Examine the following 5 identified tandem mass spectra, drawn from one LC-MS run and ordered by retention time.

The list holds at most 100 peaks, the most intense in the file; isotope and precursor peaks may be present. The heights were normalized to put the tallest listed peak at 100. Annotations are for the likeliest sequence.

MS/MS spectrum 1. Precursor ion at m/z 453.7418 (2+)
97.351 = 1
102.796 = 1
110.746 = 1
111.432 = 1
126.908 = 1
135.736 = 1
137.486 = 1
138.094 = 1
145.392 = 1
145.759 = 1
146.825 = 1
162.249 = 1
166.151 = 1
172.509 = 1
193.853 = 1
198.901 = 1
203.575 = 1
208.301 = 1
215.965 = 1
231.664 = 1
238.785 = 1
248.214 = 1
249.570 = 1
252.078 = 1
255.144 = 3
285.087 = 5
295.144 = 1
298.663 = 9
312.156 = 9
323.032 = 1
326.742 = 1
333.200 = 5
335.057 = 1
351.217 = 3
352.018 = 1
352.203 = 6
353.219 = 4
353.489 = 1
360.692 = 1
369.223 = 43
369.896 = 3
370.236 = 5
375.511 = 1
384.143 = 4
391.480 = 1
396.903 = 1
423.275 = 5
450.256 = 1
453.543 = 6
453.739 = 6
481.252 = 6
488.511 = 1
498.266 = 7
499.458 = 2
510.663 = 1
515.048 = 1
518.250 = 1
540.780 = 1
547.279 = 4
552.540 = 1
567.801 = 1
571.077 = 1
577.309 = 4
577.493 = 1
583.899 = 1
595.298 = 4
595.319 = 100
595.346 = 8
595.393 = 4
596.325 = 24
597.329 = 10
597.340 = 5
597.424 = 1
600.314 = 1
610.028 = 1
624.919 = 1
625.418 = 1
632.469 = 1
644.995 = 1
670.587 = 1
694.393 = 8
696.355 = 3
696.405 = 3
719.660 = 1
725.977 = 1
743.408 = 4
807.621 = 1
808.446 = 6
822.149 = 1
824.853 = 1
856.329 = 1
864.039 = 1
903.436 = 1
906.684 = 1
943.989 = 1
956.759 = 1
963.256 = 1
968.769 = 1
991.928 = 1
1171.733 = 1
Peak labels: 595.319 y5+, 369.223 y3+, 596.325 y5+ 13C, 597.329 y5+ 13C2, 312.156 b3+, 694.393 y6+, 498.266 y4+, 453.739 precursor++, 577.309 y5-H2O+, 255.144 y2-NH3+
Shortlist: {"DPVPEPPR": "secure"}
Mods: none
Calculated mass: 905.4607 Da
Backbone bonds with an ion: 4 of 7

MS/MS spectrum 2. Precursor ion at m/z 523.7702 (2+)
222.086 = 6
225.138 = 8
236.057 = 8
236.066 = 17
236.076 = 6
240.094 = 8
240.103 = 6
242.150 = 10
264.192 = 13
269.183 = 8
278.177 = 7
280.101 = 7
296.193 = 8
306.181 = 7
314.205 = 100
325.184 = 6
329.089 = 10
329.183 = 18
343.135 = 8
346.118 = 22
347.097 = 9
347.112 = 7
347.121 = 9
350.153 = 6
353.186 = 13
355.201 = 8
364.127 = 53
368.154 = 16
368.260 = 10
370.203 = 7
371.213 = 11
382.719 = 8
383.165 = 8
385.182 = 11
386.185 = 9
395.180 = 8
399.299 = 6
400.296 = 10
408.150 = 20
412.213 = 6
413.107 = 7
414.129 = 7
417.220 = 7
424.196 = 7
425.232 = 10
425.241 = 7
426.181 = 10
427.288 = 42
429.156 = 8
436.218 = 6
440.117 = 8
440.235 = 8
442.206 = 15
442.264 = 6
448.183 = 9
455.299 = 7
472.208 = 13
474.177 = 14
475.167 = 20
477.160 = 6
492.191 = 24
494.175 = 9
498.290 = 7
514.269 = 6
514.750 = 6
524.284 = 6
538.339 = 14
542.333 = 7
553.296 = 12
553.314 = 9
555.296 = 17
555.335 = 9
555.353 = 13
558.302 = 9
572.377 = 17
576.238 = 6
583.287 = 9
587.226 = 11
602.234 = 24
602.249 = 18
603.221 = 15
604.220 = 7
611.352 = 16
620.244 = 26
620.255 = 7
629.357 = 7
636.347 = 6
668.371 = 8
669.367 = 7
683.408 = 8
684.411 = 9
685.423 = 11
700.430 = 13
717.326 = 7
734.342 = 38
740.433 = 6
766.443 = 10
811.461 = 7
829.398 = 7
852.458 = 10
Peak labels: 314.205 b3+, 364.127 y3+, 427.288 b4+, 620.244 y5+, 492.191 y4+, 346.118 y3-H2O+, 475.167 y4-NH3+, 236.066 y2+, 442.206 int(QQQG), 603.221 y5-NH3+, 474.177 y4-H2O+, 555.353 b5+, 385.182 int(QQQ), 347.097 y3-NH3+, 347.121 y3-H2O+ 13C, 683.408 b6+, 296.193 b3-H2O+, 811.461 b7+, 829.398 y7-NH3+, 604.220 y5-NH3+ 13C, 514.750 precursor-H2O++
Shortlist: {"SLIIQQQGC(+57.02)": "secure"}
Mods: carbamidomethylation on C9
Calculated mass: 1045.5226 Da
Backbone bonds with an ion: 5 of 8

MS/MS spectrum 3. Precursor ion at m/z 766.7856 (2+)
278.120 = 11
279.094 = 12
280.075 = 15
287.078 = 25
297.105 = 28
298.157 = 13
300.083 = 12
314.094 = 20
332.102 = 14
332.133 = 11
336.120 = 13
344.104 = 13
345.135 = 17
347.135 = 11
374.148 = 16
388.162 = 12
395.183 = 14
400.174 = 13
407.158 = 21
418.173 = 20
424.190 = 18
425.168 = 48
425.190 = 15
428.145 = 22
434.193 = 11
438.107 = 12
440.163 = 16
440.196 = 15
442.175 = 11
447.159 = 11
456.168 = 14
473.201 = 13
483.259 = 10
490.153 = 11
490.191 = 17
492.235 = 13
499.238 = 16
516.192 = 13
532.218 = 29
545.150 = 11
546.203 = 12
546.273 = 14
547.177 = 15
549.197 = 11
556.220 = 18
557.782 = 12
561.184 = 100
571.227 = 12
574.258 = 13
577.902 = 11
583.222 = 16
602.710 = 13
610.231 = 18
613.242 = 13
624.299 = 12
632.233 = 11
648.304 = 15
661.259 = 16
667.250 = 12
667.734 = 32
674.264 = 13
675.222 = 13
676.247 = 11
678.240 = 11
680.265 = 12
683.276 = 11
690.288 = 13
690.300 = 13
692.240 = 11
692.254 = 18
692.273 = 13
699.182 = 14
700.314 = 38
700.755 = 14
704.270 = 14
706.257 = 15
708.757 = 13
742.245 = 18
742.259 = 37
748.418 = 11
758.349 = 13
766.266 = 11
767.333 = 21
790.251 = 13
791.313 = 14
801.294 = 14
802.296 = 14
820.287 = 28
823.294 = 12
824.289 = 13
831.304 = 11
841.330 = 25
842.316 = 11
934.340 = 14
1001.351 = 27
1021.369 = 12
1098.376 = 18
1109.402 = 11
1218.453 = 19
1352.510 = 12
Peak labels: 425.168 y3+, 742.259 y6+, 532.218 b5+, 297.105 y2+, 1001.351 y8+, 287.078 b3-H2O+, 841.330 y7+, 407.158 y3-H2O+, 418.173 b4+, 1218.453 b11-H2O+, 1098.376 y9-NH3+, 692.254 b6+, 374.148 int(NC(+57.02)V), 791.313 b7+, 824.289 y7-NH3+, 675.222 b6-NH3+, 279.094 y2-H2O+, 388.162 int(LNC(+57.02)), 1021.369 b9+, 823.294 y7-H2O+
Shortlist: {"GC(+57.02)SLNC(+57.02)VDDSQDY": "secure"}
Mods: carbamidomethylation on C2 and carbamidomethylation on C6
Calculated mass: 1531.5555 Da
Backbone bonds with an ion: 7 of 12

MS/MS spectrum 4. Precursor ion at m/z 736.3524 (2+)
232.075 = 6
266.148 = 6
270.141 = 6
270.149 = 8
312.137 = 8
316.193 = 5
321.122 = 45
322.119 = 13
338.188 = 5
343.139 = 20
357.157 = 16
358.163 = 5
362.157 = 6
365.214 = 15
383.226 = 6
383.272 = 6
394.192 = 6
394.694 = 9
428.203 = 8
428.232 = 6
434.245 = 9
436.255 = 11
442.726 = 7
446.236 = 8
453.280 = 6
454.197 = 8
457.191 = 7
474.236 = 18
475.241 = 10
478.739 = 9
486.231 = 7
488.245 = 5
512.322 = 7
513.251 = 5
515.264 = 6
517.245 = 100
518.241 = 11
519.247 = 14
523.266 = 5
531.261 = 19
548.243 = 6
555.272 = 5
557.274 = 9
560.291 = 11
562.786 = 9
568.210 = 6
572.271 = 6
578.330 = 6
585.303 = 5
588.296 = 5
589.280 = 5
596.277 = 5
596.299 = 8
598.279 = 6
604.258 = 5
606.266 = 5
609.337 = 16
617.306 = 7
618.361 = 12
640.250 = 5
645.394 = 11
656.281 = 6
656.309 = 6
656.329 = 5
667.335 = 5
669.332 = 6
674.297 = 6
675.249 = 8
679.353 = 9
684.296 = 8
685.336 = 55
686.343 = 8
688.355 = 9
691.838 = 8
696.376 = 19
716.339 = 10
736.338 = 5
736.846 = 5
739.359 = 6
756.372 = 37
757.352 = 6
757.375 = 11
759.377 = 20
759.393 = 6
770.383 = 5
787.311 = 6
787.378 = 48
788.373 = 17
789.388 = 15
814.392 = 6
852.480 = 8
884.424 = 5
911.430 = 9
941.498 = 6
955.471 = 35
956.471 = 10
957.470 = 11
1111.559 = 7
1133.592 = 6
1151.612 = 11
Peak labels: 517.245 y5+, 685.336 y7+, 787.378 b8+, 321.122 y3+, 756.372 y8+, 955.471 b10+, 343.139 b3-H2O+, 531.261 b5+, 474.236 b4+, 357.157 int(PVC(+57.02)), 957.470 b10+ 13C2, 757.375 y8+ 13C, 475.241 b4+ 13C, 716.339 b7+, 956.471 b10+ 13C, 686.343 y7+ 13C, 1111.559 y12+, 266.148 int(PAP), 1133.592 b12-H2O+, 358.163 int(PVC(+57.02)) 13C, 513.251 b5-H2O+, 884.424 b9+
Shortlist: {"LSC(+57.02)IGGQAPAPVC(+57.02)AA": "secure"}
Mods: carbamidomethylation on C3 and carbamidomethylation on C13
Calculated mass: 1470.6959 Da
Backbone bonds with an ion: 8 of 14

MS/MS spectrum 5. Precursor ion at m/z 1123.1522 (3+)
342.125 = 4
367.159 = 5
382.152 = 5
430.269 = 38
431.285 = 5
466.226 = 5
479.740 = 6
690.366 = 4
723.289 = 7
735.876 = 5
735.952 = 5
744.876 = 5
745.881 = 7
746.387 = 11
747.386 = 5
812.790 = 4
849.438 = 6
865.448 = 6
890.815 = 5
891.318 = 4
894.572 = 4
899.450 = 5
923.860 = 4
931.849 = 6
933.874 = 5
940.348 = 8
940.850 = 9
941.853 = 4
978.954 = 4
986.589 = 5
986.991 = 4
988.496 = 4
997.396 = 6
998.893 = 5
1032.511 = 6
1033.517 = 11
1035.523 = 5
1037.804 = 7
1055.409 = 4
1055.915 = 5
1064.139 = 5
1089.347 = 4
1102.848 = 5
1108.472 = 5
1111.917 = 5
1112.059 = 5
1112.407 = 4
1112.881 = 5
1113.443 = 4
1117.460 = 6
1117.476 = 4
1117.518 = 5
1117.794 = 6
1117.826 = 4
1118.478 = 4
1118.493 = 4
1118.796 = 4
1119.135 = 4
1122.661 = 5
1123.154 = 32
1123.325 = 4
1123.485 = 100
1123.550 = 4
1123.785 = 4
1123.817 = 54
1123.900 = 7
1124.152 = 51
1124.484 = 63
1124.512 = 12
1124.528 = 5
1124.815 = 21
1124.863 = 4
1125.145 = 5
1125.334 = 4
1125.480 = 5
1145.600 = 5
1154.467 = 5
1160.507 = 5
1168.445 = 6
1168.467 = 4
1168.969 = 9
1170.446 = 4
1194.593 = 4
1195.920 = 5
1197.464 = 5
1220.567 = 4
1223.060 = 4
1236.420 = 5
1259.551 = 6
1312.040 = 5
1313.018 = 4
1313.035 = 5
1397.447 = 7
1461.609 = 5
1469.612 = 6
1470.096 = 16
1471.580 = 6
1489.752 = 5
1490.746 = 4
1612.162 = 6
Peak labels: 430.269 y4+, 746.387 y7+, 1168.969 b20++ 13C, 940.850 b16++ 13C, 940.348 b16++, 479.740 y9-NH3++, 1032.511 y10+, 890.815 b15++, 1145.600 y11+, 1111.917 b19++, 1236.420 b10+, 744.876 y14++, 747.386 y7+ 13C, 1089.347 b9+, 891.318 b15++ 13C, 1168.467 b20++
Shortlist: {"C(+57.02)EDHC(+57.02)VAGC(+57.02)FC(+57.02)PEGTVLDDIGQTGC(+57.02)VPVSK": "probable"}
Mods: carbamidomethylation on C1, carbamidomethylation on C5, carbamidomethylation on C9, carbamidomethylation on C11 and carbamidomethylation on C25
Calculated mass: 3366.4084 Da
Backbone bonds with an ion: 8 of 29

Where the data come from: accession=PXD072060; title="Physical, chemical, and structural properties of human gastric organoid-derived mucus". Species listed for the study: Homo sapiens and Sus scrofa domesticus. Enzyme used for proteolysis: trypsin. MS instrument: Bruker Daltonics timsTOF series.